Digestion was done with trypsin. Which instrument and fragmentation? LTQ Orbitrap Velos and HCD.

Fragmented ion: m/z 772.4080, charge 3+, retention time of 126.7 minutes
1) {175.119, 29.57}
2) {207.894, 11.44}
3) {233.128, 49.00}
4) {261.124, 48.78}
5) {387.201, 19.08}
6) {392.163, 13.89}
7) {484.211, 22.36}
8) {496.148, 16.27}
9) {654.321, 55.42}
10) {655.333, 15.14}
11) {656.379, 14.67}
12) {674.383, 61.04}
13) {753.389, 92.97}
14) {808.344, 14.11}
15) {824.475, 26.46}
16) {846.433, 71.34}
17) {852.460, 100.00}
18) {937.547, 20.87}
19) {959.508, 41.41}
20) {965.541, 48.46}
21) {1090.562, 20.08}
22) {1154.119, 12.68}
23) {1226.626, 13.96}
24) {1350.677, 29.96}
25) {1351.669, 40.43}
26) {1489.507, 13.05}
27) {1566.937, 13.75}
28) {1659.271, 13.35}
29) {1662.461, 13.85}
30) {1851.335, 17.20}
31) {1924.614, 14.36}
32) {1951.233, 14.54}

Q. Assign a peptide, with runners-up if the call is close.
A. DRPDAVVVLPYMLGDGVLTER (confident)

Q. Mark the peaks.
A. 175.119 y1; 674.383 y6; 846.433 y8; 959.508 y9; 1090.562 y10; 1350.677 y12; 484.211 b4; 654.321 b6; 753.389 b7; 852.460 b8; 965.541 b9; 387.201 y3-H2O; 656.379 y6-H2O; 937.547 a9; 233.128 PY-CO internal; 261.124 PY internal; 392.163 PYM internal

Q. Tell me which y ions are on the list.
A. y1, y6, y8, y9, y10 and y12.

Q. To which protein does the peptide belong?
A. NAD(P)H-dependent oxidoreductase subunit E (JK351_03005, A0A8T5CJ66), residues 197 to 217.